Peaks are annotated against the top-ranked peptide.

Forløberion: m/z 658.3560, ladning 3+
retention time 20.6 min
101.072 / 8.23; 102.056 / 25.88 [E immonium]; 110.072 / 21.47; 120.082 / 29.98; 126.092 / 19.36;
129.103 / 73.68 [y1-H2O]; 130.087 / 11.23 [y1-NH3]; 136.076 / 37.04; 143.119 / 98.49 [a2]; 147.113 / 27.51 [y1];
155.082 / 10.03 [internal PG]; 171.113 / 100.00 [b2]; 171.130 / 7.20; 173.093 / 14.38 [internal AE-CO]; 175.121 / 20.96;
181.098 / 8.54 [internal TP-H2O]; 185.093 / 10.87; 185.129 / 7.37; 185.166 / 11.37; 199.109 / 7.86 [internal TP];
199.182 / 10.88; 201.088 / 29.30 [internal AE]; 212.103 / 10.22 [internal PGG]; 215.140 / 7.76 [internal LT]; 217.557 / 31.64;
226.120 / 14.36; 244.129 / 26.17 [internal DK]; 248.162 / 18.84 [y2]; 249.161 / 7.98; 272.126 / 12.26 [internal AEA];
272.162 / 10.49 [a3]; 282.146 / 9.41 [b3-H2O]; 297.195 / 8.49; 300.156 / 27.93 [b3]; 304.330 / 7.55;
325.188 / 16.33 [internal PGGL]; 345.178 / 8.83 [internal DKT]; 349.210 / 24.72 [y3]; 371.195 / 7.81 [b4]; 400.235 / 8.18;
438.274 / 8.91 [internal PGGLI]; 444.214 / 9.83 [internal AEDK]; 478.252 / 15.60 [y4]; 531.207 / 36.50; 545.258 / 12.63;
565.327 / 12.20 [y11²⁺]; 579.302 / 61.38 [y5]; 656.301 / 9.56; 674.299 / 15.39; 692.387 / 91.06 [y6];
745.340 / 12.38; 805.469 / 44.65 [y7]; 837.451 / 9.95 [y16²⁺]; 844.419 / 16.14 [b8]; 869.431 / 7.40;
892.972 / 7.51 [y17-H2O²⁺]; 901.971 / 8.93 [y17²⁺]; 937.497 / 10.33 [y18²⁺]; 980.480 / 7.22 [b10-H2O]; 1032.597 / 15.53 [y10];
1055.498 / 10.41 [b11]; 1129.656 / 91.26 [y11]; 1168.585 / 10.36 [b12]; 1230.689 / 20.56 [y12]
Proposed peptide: VAEAEDKTPGGLILTETTK (99%)
Theoretical neutral mass: 1972.0365 Da
Backbone bonds with an ion: 15 of 18
Order not fixed by the main ion series: E5-K7

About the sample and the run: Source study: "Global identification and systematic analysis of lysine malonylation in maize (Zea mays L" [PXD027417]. The sample is from Zea mays. Conditions of this sample: strain: Qingnong-11; material: young leaves; time: four-leaf stage; setting: greenhouse, 25 °C; extract: anti-malonyllysine antibody enrichment of tryptic peptides. Digestion was done with trypsin. Setup: Q Exactive Plus, HCD.